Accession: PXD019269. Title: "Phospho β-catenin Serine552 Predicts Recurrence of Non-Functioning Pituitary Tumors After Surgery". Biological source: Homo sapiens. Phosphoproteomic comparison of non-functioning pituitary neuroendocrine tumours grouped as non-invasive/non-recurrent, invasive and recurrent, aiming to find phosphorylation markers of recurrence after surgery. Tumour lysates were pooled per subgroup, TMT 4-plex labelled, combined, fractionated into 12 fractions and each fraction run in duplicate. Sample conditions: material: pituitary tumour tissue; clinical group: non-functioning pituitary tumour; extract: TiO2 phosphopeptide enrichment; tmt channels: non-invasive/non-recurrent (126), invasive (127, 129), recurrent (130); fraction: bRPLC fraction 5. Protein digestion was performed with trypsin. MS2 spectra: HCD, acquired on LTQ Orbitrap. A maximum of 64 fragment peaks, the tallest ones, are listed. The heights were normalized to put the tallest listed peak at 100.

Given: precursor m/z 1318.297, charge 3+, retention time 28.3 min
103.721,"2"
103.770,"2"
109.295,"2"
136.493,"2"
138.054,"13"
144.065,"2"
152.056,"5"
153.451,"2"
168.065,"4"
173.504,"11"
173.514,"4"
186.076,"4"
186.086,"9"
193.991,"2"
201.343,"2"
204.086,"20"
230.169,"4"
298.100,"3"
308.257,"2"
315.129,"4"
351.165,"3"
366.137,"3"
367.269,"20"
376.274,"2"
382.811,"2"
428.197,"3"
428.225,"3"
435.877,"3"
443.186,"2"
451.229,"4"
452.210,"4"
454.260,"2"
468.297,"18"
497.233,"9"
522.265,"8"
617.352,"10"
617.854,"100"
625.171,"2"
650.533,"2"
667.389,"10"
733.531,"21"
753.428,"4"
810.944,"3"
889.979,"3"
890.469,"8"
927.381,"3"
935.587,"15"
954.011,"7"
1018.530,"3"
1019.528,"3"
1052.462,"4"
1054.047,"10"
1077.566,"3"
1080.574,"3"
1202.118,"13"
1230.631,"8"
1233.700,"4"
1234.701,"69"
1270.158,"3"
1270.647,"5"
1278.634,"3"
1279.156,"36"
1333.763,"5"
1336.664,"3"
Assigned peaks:
376.274: y1 +K[TMT6plex]
733.531: y2 +K[TMT6plex]
367.269: y2^2
935.587: y4 +SD
468.297: y4^2
1234.701: y7 +PSD
617.854: y7^2
1333.763: y8 +V
667.389: y8^2
753.428: y10^2 +TA
810.944: y11^2 +D
889.979: y13^2 +GT
954.011: y14^2 +Q
1018.530: y15^2 +E
1054.047: y16^2 +A
1202.118: y19^2 +PQA
1230.631: y20^2 +G
1279.156: y21^2 +P
186.086: b2 +NA
315.129: b3 +E
443.186: b4 +Q
1270.158: y21-18^2
1270.647: y21-17^2
298.100: b3-17
451.229: int(PGPQA)
497.233: int(PVDGQ)
522.265: int(PGPQAA)
230.169: tag ion
Peptide call: NAEQNGPVDGQGDNPGPQAAEQGTDTAVPSDSDK[TMT6plex]K[TMT6plex] 99%
Theoretical neutral mass: 3951.8724 Da
Matched intensity: 72%
Taxon: Homo sapiens
Neutral mass: 3951.869 Da